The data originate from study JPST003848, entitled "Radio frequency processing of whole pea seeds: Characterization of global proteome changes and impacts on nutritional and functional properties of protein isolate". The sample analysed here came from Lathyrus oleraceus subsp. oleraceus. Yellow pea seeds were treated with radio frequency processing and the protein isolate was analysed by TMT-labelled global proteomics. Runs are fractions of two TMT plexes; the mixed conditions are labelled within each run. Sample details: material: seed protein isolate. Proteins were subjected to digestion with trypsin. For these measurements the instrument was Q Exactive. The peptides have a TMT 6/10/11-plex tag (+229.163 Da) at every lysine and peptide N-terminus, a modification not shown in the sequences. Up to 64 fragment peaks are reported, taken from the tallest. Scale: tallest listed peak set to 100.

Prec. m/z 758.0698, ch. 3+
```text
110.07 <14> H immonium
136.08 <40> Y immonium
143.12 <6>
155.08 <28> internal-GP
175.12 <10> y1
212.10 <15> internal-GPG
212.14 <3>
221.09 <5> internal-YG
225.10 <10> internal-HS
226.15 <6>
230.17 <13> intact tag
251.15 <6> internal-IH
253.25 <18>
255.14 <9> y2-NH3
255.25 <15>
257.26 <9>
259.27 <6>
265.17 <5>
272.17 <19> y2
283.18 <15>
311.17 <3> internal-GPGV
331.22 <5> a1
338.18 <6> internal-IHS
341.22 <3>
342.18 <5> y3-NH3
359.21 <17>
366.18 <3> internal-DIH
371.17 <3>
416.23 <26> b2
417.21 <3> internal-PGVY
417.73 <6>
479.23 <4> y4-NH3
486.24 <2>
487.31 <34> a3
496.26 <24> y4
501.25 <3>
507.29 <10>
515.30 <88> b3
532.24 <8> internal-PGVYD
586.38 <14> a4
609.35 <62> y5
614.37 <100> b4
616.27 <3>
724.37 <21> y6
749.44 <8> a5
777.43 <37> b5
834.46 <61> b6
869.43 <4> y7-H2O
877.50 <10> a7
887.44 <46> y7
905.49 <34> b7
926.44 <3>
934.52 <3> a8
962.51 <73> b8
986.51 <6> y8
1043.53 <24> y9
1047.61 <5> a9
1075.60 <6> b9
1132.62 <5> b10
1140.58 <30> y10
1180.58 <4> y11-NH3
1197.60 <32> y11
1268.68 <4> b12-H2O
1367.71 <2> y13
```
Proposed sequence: EGVVYGAGIGPGVYDIHSPR [0.99]
Chemical formula: C100[13C]4H159N26[15N]O30
Theoretical neutral mass: 2271.1851 Da
Precursor mass error: +1.1 ppm
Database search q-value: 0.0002
Source protein: 5-methyltetrahydropteroyltriglutamate--homocysteine S-methyltransferase (KIW84_032937, A0A068LJH6)
Organism: Pisum sativum
Observed mass: 2271.188 Da